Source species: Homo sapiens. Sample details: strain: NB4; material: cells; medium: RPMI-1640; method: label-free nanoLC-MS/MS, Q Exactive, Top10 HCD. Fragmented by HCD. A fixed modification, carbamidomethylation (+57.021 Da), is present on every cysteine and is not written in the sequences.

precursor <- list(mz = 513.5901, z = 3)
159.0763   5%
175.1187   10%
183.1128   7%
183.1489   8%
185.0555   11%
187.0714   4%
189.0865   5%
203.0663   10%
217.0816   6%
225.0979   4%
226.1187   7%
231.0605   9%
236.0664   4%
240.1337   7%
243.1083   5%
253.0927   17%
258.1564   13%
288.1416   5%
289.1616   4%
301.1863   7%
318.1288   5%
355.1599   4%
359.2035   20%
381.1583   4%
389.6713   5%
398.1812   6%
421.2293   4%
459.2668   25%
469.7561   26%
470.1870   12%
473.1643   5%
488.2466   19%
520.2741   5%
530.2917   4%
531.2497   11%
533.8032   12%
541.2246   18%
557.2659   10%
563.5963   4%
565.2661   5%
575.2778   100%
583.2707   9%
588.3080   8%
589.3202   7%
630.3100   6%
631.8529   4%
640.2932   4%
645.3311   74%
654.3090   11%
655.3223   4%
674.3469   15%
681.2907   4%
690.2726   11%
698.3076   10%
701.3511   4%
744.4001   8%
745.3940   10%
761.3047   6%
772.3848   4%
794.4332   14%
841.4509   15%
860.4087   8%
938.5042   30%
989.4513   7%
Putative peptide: DDNQKPPVGEGLNR
Posterior probability: 0.99
Other contenders: -
PTMs: none
Chemical formula: C63H103N21O24
Calculated mass: 1537.7485 Da
Protein: Nuclear pore complex protein Nup98-Nup96 (NUP98, P52948)
Location: 804-817
Species: Homo sapiens
Order not fixed by the main ion series: N3-Q4, G11-L12
Labelled peaks:
| m/z | ion |
|---|---|
| 175.1187 | y1 |
| 203.0663 | a2 |
| 231.0605 | b2 |
| 289.1616 | y2 |
| 389.6713 | b7-NH3++ |
| 398.1812 | b7++ |
| 421.2293 | y8++ |
| 459.2668 | y4 |
| 469.7561 | y9++ |
| 473.1643 | b4 |
| 533.8032 | y10++ |
| 588.3080 | y5 |
| 589.3202 | y11-NH3++ |
| 645.3311 | y6 |
| 698.3076 | b6 |
| 744.4001 | y7 |
| 841.4509 | y8 |
| 938.5042 | y9 |